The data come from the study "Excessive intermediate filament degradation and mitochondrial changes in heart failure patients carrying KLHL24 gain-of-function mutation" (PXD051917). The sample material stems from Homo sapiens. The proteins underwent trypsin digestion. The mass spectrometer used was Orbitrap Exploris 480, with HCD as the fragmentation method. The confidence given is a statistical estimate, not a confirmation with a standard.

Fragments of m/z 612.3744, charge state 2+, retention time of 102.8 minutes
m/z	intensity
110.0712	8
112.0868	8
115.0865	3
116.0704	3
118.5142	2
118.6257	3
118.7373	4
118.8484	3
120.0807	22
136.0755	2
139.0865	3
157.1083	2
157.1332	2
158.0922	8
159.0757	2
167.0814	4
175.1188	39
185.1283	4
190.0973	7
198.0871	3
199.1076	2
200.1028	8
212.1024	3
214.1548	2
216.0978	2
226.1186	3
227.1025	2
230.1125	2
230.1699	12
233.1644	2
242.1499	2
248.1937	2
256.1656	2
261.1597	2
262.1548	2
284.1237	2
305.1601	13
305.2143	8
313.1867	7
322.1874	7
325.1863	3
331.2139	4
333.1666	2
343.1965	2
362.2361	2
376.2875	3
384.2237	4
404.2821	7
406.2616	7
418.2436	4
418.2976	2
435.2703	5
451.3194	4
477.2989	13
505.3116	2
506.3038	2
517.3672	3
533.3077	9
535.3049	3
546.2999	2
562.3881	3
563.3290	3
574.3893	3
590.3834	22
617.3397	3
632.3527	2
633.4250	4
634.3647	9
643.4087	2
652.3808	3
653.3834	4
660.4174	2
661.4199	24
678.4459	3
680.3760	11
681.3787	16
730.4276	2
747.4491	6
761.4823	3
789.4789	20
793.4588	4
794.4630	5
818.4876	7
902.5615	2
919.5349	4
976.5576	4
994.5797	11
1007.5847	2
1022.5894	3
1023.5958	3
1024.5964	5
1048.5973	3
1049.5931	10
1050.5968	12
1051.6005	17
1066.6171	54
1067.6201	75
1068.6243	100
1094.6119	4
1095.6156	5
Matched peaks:
ion	m/z
Imm-R-NH3	112.0868
Imm-F	120.0807
y1-H2O	157.1083
y1-NH3	158.0922
y1	175.1188
internal ALA	256.1656
y2-NH3	305.1601
cleaved tag	305.2143
internal LAQ	313.1867
y2	322.1874
internal ALAQ	384.2237
b1	406.2616
y3-NH3	418.2436
y3	435.2703
b2	477.2989
y4-NH3	546.2999
a3	562.3881
y4	563.3290
b3	590.3834
y5-NH3	617.3397
a4	633.4250
y5	634.3647
b4-H2O	643.4087
b4	661.4199
y6-NH3	730.4276
y6	747.4491
a5	761.4823
b5	789.4789
y7	818.4876
b6	902.5615
Best match: [TMTpro]-TALAQIFR
Confidence in the match: 0.99
Formula: C50[13C]7H95N13[15N]2O14; Calculated mass: 1222.7358 Da; Explained intensity: 34%; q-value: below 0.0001; Species: Homo sapiens; Neutral mass: 1222.734 Da